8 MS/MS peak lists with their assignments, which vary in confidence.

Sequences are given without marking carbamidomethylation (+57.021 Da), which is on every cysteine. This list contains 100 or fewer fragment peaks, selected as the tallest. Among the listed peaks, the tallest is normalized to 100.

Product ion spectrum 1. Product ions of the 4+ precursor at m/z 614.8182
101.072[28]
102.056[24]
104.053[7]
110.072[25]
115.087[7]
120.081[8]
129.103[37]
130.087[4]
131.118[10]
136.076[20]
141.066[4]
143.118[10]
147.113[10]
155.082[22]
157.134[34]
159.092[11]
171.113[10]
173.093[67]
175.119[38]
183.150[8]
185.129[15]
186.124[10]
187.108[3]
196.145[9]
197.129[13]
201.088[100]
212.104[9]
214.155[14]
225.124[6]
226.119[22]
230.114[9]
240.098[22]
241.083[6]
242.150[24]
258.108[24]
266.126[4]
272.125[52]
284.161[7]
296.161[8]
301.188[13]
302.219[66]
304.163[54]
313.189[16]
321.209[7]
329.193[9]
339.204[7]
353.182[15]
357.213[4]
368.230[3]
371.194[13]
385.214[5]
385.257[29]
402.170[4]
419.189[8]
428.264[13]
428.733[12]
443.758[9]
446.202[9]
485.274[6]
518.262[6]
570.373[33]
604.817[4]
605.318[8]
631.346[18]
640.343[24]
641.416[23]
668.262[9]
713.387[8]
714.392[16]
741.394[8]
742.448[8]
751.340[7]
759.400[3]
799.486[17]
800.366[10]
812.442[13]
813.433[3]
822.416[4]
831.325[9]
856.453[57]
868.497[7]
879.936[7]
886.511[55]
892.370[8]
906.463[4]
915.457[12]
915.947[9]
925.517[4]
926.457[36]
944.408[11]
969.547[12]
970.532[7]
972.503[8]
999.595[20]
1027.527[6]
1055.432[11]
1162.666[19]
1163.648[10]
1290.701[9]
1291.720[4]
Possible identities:
* AEALQLADTDHQYISGTAGKPLR with an M+1 precursor, 0.90
* AEALQ[+0.9840]LADTDHQYISGTAGKPLR, 0.05
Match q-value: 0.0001
Peaks accounted for, taking the likeliest candidate:
y(1) 175.12
y(3) 385.26
y(5) 570.37
y(6) 641.42
y(6)^2 321.21
y(7) 742.45
y(8) 799.49
y(9) 886.51
y(9)^2 443.76
y(10) 999.60
y(11) 1162.67
y(12) 1290.70
y(13)^2 714.39
y(15)^2 822.42
y(16)^2 879.94
y(17)^2 915.46
b(2) 201.09
b(3) 272.13
b(4) 385.21
y(3)-NH3 368.23
y(9)-H2O 868.50
y(15)-H2O^2 813.43
y(17)-H2O^2 906.46
y(19)-NH3^2 1027.53
a(2) 173.09
a(4) 357.21
internal GTA-H2O 212.10
internal GTA 230.11
internal ALQ 313.19
immonium Q 101.07
immonium E 102.06
immonium H 110.07
immonium Y 136.08

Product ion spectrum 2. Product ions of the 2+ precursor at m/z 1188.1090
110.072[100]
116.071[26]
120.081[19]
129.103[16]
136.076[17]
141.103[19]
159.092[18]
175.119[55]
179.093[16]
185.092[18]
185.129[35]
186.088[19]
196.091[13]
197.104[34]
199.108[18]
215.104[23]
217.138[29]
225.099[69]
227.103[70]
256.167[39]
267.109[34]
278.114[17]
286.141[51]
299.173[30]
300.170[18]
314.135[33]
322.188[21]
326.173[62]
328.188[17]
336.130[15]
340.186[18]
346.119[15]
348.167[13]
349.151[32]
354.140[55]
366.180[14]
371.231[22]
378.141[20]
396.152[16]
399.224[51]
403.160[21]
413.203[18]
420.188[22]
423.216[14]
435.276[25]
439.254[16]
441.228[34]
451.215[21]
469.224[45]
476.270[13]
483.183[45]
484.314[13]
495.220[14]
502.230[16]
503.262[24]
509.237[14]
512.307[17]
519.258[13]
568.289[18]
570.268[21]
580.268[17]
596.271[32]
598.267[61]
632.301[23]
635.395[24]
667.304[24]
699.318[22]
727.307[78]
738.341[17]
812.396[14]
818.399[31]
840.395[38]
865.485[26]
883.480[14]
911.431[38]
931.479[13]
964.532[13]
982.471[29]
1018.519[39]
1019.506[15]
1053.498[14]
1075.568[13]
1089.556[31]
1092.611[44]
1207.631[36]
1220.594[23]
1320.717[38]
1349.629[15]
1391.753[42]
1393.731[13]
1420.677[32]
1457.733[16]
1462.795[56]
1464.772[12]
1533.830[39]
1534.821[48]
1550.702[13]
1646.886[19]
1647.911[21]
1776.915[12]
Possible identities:
* MISHEELAAALDQVTETVIFR with an M+2 precursor, 0.99
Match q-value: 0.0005
Peaks accounted for:
y(1) 175.12
y(2) 322.19
y(3) 435.28
y(5) 635.40
y(7) 865.49
y(9) 1092.61
y(10) 1207.63
y(11) 1320.72
y(12) 1391.75
y(13) 1462.80
y(14) 1533.83
b(4) 469.22
b(5) 598.27
b(6) 727.31
b(7) 840.40
b(8) 911.43
b(9) 982.47
b(10) 1053.50
y(9)-NH3 1075.57
b(4)-H2O 451.22
b(12)-H2O^2 632.30
a(2) 217.14
a(4) 441.23
a(5) 570.27
a(6) 699.32
a(7) 812.40
internal LAA 256.17
internal SHE-H2O 336.13
internal SHE 354.14
internal HEE-H2O 378.14
internal HEE 396.15
internal SHEE 483.18
internal HEEL 509.24
immonium H 110.07
immonium F 120.08
y(14) 13C 1534.82

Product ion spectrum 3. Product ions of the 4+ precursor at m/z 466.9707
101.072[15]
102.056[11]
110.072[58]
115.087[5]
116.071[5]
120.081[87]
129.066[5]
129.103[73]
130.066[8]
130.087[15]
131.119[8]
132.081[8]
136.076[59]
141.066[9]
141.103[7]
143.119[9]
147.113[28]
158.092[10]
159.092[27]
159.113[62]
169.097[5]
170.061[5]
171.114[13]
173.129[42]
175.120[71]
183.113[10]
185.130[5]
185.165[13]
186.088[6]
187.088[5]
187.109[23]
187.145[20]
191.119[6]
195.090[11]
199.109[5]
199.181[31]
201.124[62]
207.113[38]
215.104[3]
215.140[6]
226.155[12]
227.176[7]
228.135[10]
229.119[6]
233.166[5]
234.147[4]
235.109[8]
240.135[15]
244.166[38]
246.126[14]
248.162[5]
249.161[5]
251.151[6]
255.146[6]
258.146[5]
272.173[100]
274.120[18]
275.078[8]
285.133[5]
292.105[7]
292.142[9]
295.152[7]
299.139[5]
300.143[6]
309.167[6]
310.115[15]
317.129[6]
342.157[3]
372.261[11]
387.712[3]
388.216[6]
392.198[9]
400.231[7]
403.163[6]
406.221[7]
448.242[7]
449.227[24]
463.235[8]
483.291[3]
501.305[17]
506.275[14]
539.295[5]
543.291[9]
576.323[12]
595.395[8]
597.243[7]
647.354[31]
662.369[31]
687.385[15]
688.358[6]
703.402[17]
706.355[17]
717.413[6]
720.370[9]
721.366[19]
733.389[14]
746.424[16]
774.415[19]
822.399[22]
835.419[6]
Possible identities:
* N[+0.9840]GHFGTNQSFSWEKPK, 0.90
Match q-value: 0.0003
Peaks accounted for:
y(1) 147.11
y(2) 244.17
y(3) 372.26
y(4) 501.31
y(5) 687.39
y(6) 774.42
y(6)^2 387.71
b(3) 310.12
y(1)-H2O 129.10
y(1)-NH3 130.09
y(2)-H2O 226.16
y(4)-H2O 483.29
b(3)-H2O 292.11
b(6)-H2O 597.24
internal GHF 342.16
internal SWE 403.16
immonium Q 101.07
immonium E 102.06
immonium H 110.07
immonium F 120.08
immonium W 159.09

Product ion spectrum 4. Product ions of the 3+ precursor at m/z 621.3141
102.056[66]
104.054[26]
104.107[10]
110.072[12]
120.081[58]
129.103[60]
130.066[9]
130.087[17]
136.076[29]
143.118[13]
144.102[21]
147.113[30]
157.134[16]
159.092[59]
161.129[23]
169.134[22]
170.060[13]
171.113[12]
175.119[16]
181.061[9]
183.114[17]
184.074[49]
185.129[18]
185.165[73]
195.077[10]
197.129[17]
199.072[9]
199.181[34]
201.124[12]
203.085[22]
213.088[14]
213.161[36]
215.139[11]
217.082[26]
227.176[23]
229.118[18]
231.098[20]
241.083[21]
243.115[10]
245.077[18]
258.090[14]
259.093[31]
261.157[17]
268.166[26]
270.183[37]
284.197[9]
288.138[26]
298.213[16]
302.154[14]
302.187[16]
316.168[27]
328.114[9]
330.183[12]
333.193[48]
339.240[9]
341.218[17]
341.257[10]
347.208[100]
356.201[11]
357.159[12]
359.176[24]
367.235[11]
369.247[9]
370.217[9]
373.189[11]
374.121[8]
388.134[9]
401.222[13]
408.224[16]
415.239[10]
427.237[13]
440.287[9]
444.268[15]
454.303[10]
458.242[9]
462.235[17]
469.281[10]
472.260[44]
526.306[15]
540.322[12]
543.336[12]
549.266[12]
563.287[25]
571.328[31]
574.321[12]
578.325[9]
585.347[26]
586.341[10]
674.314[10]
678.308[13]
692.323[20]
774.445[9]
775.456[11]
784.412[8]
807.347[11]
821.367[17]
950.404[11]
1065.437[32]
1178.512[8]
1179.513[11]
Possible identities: none found

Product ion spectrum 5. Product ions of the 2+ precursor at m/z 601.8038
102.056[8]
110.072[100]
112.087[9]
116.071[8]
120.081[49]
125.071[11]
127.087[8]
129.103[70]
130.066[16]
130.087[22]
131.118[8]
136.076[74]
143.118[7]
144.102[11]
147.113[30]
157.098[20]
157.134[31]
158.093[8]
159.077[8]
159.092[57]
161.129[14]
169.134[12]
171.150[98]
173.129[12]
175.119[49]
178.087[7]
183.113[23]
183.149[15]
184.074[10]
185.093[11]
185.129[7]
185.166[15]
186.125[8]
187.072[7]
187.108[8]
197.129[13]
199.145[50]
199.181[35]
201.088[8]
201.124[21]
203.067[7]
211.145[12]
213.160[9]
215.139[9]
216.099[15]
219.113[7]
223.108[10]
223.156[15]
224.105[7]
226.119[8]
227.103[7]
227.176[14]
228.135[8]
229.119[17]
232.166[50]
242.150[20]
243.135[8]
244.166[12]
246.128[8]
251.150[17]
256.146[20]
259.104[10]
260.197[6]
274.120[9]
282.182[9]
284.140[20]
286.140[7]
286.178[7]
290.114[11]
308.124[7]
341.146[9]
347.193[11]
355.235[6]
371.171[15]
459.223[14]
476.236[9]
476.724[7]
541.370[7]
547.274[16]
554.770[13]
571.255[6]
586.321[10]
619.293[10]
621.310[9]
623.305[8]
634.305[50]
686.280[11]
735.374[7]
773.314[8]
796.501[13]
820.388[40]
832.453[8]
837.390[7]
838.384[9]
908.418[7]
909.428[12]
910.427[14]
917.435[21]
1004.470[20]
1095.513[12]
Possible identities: no reliable match

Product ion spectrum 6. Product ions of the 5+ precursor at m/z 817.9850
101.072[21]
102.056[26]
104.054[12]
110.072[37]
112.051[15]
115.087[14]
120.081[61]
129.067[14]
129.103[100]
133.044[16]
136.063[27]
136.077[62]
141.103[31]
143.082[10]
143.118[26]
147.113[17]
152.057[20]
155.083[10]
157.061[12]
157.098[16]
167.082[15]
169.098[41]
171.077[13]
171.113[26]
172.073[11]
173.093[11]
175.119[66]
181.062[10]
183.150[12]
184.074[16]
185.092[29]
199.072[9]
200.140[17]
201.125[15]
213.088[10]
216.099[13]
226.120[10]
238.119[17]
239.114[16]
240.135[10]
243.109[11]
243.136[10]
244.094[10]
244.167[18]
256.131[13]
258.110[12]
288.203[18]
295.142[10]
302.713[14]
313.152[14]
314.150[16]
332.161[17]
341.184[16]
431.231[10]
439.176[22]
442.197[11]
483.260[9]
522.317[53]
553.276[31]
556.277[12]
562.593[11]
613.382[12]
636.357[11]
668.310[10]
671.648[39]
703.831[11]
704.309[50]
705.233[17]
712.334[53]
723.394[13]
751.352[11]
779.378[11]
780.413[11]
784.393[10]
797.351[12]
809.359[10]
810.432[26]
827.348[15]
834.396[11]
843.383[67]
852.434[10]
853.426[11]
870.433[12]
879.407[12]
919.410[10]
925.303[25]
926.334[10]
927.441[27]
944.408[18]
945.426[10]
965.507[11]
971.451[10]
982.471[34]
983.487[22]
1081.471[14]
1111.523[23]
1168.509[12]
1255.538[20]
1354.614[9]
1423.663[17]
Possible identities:
* AKQGTES[+79.9663]PALATSSTPDKPASLAAGNEPSQEGDSSNPHIR with an M+2 precursor, 0.75
* AKQGT[+79.9663]ESPALATSSTPDKPASLAAGNEPSQEGDSSNPHIR with an M+2 precursor, 0.15
* something unlisted, 0.10
Peaks accounted for, taking the likeliest candidate:
y(1) 175.12
y(2) 288.20
y(4) 522.32
y(5) 636.36
y(6) 723.39
y(7) 810.43
y(9) 982.47
y(10) 1111.52
y(13) 1423.66
y(13)^2 712.33
b(2) 200.14
y(13)-NH3^2 703.83
b(9)-H3PO4 852.43
b(10)-H3PO4 965.51
b(10)-H3PO4^2 483.26
internal PAS-H2O 238.12
internal AGN 243.11
internal PAS 256.13
internal PSQ-H2O 295.14
internal PSQ 313.15
internal PDK 341.18
internal EPSQ 442.20
immonium Q 101.07
immonium E 102.06
immonium H 110.07

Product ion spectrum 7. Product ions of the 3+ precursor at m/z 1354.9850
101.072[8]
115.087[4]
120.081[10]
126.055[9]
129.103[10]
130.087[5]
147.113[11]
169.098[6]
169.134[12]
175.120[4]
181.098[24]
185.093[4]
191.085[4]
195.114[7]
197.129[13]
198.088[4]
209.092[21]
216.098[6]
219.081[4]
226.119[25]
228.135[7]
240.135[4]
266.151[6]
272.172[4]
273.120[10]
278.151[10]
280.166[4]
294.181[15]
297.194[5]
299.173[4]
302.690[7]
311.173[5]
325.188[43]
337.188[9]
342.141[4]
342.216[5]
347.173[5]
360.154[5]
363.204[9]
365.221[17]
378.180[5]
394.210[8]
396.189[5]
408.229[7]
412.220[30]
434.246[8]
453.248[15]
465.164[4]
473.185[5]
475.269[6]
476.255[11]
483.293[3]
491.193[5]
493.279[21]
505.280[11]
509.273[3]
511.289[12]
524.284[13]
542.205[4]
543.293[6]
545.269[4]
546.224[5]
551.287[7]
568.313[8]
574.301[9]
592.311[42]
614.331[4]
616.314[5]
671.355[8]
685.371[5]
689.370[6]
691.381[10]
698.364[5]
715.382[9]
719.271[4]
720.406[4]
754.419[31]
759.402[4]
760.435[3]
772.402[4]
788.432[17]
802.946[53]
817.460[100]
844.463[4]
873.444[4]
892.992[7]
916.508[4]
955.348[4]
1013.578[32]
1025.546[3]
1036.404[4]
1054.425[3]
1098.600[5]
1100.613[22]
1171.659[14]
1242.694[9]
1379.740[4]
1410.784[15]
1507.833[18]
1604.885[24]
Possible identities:
* SMSGQSFDDVFGPSLNVPVQSPT[+79.9663]PPPAAASPVPQVQAFK with an M+1 precursor, 0.75
* SMSGQSFDDVFGPSLNVPVQS[+79.9663]PTPPPAAASPVPQVQAFK with an M+1 precursor, 0.20
Peaks accounted for, taking the likeliest candidate:
y(1) 147.11
y(2) 294.18
y(3) 365.22
y(4) 493.28
y(6) 720.41
y(7) 817.46
y(9) 1013.58
y(10) 1100.61
y(11) 1171.66
y(12) 1242.69
y(14) 1410.78
y(15) 1507.83
y(15)^2 754.42
y(16) 1604.89
y(16)^2 802.95
b(2) 219.08
b(5) 491.19
b(9) 955.35
b(10) 1054.43
y(1)-H2O 129.10
y(1)-NH3 130.09
y(4)-H2O 475.27
y(4)-NH3 476.26
y(17)-H3PO4^2 844.46
y(18)-H3PO4^2 892.99
y(22)-H3PO4^2 1098.60
b(5)-H2O 473.19
b(10)-H2O 1036.40
a(2) 191.09
internal PA 169.10
internal VP-CO 169.13
internal PS 185.09
internal PP 195.11
internal VP 197.13
internal QS-H2O 198.09
internal QS 216.10
internal PQ 226.12
internal LN 228.14
internal PAA 240.14
internal PPA 266.15
internal SGQ 273.12
internal VQA 299.17
internal NVP 311.17
internal PVQ 325.19
internal PPAA 337.19
internal QAF 347.17
internal SGQS 360.15
internal PPPA 363.20
internal PSLN 412.22
internal PQVQ 453.25
internal SFDD 465.16
internal PPPAAA 505.28
internal PVQSP 509.27
internal PSLNV 511.29
internal PQVQA 524.28
internal PQVQAF 671.36
immonium Q 101.07
immonium F 120.08

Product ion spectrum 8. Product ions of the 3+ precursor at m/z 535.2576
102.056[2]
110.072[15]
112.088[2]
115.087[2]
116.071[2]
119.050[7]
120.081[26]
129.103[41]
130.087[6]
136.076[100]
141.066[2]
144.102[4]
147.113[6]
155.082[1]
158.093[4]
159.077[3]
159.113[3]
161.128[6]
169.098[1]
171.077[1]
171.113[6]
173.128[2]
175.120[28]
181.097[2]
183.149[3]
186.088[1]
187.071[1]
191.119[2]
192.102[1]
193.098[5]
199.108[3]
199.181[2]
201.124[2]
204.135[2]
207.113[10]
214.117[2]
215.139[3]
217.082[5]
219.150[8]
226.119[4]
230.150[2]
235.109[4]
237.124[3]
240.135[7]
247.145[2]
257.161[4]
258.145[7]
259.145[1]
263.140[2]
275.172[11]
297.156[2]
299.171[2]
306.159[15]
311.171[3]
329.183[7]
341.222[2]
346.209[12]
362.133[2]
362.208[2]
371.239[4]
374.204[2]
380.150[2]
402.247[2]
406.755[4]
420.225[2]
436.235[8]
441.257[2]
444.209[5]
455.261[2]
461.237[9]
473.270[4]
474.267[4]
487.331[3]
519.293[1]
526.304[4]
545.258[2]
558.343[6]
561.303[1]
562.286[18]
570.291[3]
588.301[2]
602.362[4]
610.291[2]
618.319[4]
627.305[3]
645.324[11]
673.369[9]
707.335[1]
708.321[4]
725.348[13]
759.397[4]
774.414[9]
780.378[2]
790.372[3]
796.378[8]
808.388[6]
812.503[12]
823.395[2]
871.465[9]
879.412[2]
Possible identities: none found

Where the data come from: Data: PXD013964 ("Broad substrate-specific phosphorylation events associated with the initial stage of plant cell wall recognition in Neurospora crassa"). Species: Neurospora crassa. Proteolysis: trypsin. The instrument in this experiment was Q Exactive.